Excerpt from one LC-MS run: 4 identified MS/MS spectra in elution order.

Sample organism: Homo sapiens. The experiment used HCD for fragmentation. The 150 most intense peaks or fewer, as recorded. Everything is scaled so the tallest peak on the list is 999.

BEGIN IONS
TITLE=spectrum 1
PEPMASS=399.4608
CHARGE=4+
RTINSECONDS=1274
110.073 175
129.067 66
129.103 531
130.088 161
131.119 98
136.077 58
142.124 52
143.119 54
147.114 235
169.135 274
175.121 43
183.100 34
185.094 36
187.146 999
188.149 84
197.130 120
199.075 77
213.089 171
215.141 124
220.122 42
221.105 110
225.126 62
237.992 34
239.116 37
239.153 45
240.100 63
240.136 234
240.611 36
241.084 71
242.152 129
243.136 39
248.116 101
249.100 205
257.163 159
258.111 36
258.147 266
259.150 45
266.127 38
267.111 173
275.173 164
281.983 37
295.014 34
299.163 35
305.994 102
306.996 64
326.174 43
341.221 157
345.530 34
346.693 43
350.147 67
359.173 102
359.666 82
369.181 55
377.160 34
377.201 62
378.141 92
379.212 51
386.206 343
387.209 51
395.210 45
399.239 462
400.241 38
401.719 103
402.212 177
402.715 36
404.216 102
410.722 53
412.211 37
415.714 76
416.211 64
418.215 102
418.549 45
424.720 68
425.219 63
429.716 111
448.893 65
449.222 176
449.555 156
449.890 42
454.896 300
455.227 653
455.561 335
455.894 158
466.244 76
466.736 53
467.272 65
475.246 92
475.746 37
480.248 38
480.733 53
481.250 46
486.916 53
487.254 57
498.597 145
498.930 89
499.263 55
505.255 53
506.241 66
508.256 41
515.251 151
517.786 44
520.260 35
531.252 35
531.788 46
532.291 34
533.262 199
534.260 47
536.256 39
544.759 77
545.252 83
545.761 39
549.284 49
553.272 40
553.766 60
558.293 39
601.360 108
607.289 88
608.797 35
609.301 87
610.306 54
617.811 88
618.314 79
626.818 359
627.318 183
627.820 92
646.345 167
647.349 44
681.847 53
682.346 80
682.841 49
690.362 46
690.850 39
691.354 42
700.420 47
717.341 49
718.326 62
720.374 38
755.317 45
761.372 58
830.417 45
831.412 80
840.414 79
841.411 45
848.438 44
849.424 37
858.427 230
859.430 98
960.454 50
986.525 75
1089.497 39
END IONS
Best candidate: TIQHEKPDLEEQK
Confidence in the match: confident
Other contenders: none
What each peak is:
147.114: y1
275.173: y2
404.216: y3
533.262: y4
646.345: y5
761.372: y6
858.427: y7
429.716: y7++
986.525: y8
558.293: y9++
626.818: y10++
418.215: y10+++
690.850: y11++
498.597: y12+++
215.141: b2
609.301: b5
475.246: b8++
531.788: b9++
129.103: y1-H2O
130.088: y1-NH3
257.163: y2-H2O
258.147: y2-NH3
386.206: y3-H2O
515.251: y4-H2O
840.414: y7-H2O
549.284: y9-H2O++
617.811: y10-H2O++
681.847: y11-H2O++
197.130: b2-H2O
326.174: b3-NH3
720.374: b6-NH3
466.244: b8-H2O++
466.736: b8-NH3++
187.146: a2
185.094: internal PD-CO
213.089: internal PD
225.126: internal LE-H2O
239.116: internal HE-CO
240.100: internal EQ-H2O
242.152: internal IQ
243.136: internal LE
249.100: internal HE-H2O
258.111: internal EQ
266.127: internal QH
267.111: internal HE
379.212: internal IQH
395.210: internal HEK
508.256: internal IQHE
110.073: H immonium
188.149: a2 13C
259.150: y2-NH3 13C
387.209: y3-H2O 13C
418.549: y10+++ 13C
475.746: b8++ 13C
498.930: y12+++ 13C
499.263: y12+++ 13C2
532.291: b9++ 13C
610.306: b5 13C
618.314: y10-H2O++ 13C
627.318: y10++ 13C
627.820: y10++ 13C2
647.349: y5 13C
682.346: y11-H2O++ 13C
691.354: y11++ 13C
841.411: y7-H2O 13C
859.430: y7 13C

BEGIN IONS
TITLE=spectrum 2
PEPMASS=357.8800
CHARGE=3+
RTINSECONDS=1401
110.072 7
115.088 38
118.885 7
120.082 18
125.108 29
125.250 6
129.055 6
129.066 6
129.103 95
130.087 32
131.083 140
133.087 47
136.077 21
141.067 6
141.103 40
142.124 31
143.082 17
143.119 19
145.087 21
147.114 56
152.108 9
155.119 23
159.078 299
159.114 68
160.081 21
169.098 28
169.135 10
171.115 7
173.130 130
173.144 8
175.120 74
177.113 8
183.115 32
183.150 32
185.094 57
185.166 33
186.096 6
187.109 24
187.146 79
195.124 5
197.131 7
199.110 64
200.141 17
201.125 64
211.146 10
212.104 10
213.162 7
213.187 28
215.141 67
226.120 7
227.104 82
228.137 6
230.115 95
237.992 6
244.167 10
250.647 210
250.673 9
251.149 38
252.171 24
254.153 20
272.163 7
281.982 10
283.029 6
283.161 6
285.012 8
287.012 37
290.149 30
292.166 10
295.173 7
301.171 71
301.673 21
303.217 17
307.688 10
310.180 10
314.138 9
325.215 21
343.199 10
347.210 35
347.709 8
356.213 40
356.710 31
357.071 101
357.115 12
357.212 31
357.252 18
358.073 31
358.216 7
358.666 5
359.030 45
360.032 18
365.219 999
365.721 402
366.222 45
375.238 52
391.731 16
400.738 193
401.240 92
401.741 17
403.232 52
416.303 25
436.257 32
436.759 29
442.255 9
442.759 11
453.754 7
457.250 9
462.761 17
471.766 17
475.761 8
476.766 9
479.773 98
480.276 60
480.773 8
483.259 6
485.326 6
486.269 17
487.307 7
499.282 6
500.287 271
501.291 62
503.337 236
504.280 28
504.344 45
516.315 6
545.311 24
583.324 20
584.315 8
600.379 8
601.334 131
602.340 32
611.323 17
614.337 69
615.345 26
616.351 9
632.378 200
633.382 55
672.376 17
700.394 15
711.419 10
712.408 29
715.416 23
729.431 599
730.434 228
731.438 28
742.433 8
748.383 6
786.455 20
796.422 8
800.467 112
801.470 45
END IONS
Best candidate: LSAAPESLRK
Confidence in the match: confident
Other contenders: none
What each peak is:
147.114: y1
303.217: y2
416.303: y3
503.337: y4
252.171: y4++
632.378: y5
729.431: y6
365.219: y6++
800.467: y7
400.738: y7++
436.257: y8++
479.773: y9++
201.125: b2
272.163: b3
343.199: b4
129.103: y1-H2O
130.087: y1-NH3
200.141: y3-NH3++
485.326: y4-H2O
307.688: y5-H2O++
711.419: y6-H2O
712.408: y6-NH3
356.213: y6-H2O++
391.731: y7-H2O++
183.115: b2-H2O
254.153: b3-H2O
173.130: a2
244.167: a3
115.088: internal AA-CO
131.083: internal SA-CO
141.067: internal SA-H2O
141.103: internal AP-CO
143.082: internal AA
159.078: internal SA
169.098: internal AP
199.110: internal PE-CO
212.104: internal SAA-H2O
227.104: internal PE
230.115: internal SAA
314.138: internal PES
486.269: internal ESLR
583.324: internal PESLR
160.081: internal SA 13C
365.721: y6++ 13C
366.222: y6++ 13C2
401.240: y7++ 13C
401.741: y7++ 13C2
436.759: y8++ 13C
480.276: y9++ 13C
480.773: y9++ 13C2
504.344: y4 13C
633.382: y5 13C
730.434: y6 13C
731.438: y6 13C2
801.470: y7 13C

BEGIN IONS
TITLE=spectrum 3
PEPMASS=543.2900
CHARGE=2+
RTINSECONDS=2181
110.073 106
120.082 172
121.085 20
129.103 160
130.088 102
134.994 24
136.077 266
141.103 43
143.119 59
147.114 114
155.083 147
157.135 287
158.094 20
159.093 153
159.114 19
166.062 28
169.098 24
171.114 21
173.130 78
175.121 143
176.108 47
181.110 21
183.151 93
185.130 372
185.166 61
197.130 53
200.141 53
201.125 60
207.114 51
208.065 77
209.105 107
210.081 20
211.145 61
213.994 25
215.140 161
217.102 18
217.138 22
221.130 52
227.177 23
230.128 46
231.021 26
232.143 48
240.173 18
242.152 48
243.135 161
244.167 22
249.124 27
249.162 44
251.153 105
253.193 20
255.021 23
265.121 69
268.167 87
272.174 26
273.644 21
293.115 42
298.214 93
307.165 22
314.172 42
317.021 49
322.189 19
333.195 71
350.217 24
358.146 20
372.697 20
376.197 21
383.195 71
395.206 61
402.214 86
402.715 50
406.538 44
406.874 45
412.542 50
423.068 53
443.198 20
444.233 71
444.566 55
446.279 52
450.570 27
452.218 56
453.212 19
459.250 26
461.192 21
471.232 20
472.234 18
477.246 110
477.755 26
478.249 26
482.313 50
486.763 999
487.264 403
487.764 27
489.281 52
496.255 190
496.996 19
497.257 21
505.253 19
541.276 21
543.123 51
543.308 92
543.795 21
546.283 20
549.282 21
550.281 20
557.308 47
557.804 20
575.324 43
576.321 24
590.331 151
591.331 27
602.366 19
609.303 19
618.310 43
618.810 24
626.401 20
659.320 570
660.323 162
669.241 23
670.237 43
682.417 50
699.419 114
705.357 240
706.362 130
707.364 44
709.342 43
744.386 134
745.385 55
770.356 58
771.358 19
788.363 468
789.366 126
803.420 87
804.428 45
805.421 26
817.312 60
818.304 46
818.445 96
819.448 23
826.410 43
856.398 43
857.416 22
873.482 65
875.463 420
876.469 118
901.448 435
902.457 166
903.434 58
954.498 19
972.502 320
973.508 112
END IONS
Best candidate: LALEYTYGR
Confidence in the match: confident
Other contenders: none
What each peak is:
175.121: y1
232.143: y2
395.206: y3
496.255: y4
659.320: y5
788.363: y6
901.448: y7
185.130: b2
298.214: b3
158.094: y1-NH3
770.356: y6-H2O
157.135: a2
314.172: internal ALE
136.077: Y immonium
497.257: y4 13C
660.323: y5 13C
771.358: y6-H2O 13C
789.366: y6 13C
902.457: y7 13C

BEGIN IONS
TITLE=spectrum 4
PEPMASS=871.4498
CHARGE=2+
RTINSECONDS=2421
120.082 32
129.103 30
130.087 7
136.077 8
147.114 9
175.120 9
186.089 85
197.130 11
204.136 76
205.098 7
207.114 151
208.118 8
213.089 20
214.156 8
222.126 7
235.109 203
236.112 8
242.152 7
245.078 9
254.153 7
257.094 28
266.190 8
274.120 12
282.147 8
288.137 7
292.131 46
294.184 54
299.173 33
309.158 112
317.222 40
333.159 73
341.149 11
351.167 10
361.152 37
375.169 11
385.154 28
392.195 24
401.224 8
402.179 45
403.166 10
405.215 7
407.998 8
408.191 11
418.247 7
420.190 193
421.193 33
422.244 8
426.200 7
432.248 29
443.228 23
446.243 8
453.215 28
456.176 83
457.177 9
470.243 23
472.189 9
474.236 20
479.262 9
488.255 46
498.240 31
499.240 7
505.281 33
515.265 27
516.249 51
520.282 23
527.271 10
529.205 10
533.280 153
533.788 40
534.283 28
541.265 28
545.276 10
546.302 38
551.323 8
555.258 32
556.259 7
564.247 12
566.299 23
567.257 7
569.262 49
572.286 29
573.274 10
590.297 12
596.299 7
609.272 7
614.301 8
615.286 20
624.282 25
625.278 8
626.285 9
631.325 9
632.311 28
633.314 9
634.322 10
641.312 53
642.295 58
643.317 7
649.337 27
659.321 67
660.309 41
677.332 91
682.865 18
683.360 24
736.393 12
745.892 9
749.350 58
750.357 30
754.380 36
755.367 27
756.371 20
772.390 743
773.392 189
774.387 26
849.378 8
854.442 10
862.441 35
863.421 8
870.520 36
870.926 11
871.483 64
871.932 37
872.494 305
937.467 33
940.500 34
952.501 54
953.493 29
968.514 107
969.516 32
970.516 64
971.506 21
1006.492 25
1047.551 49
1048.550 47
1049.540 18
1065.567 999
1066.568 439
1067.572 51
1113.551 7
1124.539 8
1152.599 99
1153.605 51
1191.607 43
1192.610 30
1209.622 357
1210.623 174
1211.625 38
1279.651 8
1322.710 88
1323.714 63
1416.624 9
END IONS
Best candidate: SFGQIGSPPVPENDIGK
Confidence in the match: confident
Other contenders: none
What each peak is:
147.114: y1
204.136: y2
317.222: y3
432.248: y4
772.390: y7
968.514: y9
1065.567: y10
1152.599: y11
1209.622: y12
1322.710: y13
235.109: b2
292.131: b3
420.190: b4
533.280: b5
590.297: b6
677.332: b7
970.516: b10
129.103: y1-H2O
130.087: y1-NH3
754.380: y7-H2O
755.367: y7-NH3
854.442: y8-NH3
1047.551: y10-H2O
1191.607: y12-H2O
745.892: y15-NH3++
274.120: b3-H2O
402.179: b4-H2O
403.166: b4-NH3
515.265: b5-H2O
516.249: b5-NH3
572.286: b6-H2O
573.274: b6-NH3
659.321: b7-H2O
660.309: b7-NH3
952.501: b10-H2O
953.493: b10-NH3
1049.540: b11-H2O
207.114: a2
392.195: a4
505.281: a5
649.337: a7
862.441: p-H2O++
186.089: internal GQ
197.130: internal PV
205.098: internal FG
214.156: internal QI-CO
242.152: internal QI
282.147: internal SPP
294.184: internal PPV
299.173: internal GQI
333.159: internal FGQ
341.149: internal PEN
446.243: internal FGQI
456.176: internal PEND
520.282: internal PPVPE
569.262: internal PENDI
626.285: internal PENDIG
634.322: internal PPVPEN
120.082: F immonium
208.118: a2 13C
236.112: b2 13C
421.193: b4 13C
457.177: internal PEND 13C
534.283: b5 13C
756.371: y7-NH3 13C
773.392: y7 13C
969.516: y9 13C
1048.550: y10-H2O 13C
1066.568: y10 13C
1067.572: y10 13C2
1153.605: y11 13C
1192.610: y12-H2O 13C
1210.623: y12 13C
1211.625: y12 13C2
1323.714: y13 13C